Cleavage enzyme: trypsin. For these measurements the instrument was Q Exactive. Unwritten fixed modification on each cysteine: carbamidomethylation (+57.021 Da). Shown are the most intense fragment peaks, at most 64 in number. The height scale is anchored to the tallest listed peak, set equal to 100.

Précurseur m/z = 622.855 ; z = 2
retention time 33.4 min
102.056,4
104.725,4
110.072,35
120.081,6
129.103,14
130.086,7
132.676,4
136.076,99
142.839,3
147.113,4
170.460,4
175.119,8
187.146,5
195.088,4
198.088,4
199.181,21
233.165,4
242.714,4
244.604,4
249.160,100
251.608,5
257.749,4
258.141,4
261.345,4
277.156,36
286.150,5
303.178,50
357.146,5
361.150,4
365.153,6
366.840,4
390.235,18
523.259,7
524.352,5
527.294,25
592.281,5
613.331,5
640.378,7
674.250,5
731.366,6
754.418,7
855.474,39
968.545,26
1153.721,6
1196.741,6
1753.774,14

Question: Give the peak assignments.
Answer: 147.113 y1 +K, 527.294 y5, 640.378 y6 +I, 754.418 y7 +N, 968.545 y9 +IT, 277.156 b2 +LY, 390.235 b3 +I, 855.474 b7, 129.103 y1-18, 130.086 y1-17, 249.160 a2, 195.088 internal HG, 110.072 H immonium, 136.076 Y immonium

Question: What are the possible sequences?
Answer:
1. LYITNIHGSVK (confidence 0.99)

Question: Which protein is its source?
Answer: Anti-sigma factor antagonist (HMPREF9195_01937, A0AA87TEG5, Treponema medium), residues 75 to 85; it is shared, with other genes numbering 1.

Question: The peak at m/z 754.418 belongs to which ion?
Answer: m/z 754.418 is assigned as y7, that is, the last 7 residues (NIHGSVK), charge 1+.

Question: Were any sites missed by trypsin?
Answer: No missed cleavages.

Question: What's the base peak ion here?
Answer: The identity of the m/z 249.160 peak is a2: the first 2 residues (LY), charge 1+, minus CO.